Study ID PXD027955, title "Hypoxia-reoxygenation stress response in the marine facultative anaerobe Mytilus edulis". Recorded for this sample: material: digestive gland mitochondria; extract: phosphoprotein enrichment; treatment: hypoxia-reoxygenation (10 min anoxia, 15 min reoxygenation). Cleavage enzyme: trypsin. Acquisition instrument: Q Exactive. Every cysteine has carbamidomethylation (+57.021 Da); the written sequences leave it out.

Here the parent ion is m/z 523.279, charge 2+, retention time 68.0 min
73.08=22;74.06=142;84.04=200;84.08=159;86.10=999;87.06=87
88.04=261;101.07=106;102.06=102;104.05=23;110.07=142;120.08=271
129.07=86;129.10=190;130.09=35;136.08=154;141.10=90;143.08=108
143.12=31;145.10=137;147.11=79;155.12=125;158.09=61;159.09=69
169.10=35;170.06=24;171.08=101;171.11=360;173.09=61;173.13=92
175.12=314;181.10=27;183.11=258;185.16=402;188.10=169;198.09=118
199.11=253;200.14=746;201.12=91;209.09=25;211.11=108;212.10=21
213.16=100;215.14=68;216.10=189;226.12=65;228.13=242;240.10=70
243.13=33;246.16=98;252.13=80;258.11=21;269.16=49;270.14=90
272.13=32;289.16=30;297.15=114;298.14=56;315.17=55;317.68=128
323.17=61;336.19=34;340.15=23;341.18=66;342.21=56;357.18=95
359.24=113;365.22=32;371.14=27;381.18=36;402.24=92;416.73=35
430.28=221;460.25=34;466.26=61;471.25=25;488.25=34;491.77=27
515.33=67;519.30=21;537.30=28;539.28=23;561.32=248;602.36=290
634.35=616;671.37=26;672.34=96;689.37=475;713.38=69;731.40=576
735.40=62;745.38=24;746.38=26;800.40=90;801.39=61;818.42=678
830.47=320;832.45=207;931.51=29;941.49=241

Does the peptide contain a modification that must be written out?
No, there is none to report.

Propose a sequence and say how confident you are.
NLEQMALAR
Match probability: 99%

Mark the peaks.
84.04: immonium E-18, 86.10: immonium L/I, 87.06: a1, 101.07: immonium Q, 102.06: immonium E, 104.05: immonium M, 158.09: y1-17, 175.12: y1, 200.14: a2, 211.11: b2-17, 228.13: b2, 246.16: y2, 340.15: b3-17, 342.21: y3-17, 357.18: b3, 359.24: y3, 430.28: y4, 561.32: y5, 672.34: y6-17, 689.37: y6, 800.40: b7, 801.39: y7-17, 818.42: y7, 931.51: y8